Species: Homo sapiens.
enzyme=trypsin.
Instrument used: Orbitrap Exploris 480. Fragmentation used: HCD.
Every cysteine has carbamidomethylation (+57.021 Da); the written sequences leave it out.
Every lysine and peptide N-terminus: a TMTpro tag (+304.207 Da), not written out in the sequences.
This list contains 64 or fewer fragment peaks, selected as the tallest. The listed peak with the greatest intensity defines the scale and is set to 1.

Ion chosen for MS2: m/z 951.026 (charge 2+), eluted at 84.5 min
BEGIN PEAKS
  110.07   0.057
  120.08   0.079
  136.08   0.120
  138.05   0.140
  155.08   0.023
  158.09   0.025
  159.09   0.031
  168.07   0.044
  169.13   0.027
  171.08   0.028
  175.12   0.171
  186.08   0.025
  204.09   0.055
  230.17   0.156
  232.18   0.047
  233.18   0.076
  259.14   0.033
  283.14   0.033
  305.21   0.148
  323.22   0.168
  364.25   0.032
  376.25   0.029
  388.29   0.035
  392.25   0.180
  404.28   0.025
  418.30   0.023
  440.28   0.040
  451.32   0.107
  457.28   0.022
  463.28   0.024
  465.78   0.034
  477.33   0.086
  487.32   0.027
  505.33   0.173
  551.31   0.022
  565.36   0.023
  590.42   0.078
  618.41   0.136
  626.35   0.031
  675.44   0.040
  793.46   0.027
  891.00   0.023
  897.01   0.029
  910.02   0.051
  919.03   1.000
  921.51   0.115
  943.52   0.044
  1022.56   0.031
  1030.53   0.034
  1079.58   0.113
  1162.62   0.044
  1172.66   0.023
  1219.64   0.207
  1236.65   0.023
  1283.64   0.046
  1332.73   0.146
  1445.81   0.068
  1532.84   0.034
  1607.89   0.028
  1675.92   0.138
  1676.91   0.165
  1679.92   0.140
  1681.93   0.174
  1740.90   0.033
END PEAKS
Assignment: SIIGM(+15.99)GTGAGAYILTR - 0.99
Modifications: oxidation on M5 | Molecular formula: C77[13C]7H142N20[15N]2O25S | Calculated monoisotopic mass: 1900.0413 Da | Intensity explained: 58% | Backbone bonds with an ion: 10 of 15 | Protein: Protein NDRG1 (NDRG1, Q92597) | Protein positions: 133-148 | Protein's organism: Homo sapiens | Precursor neutral mass: 1900.037 Da
Peak annotations: {"imm. Y": 136.08, "y1-NH3": 158.09, "y1": 175.12, "y2-NH3": 259.14, "tag ion": 305.21, "a1": 364.25, "b1": 392.25, "a2": 477.33, "b2-H2O": 487.32, "b2": 505.33, "a3": 590.42, "b3": 618.41, "b4": 675.44, "y7": 793.46, "precursor-CH4SO^2+": 919.03, "y9": 921.51, "y10": 1022.56, "y11": 1079.58, "y12-CH4SO": 1162.62, "b11-CH4SO": 1172.66, "y13-CH4SO": 1219.64, "b11": 1236.65, "y13": 1283.64, "y14-CH4SO": 1332.73, "y15-CH4SO": 1445.81, "b14-H2O": 1607.89}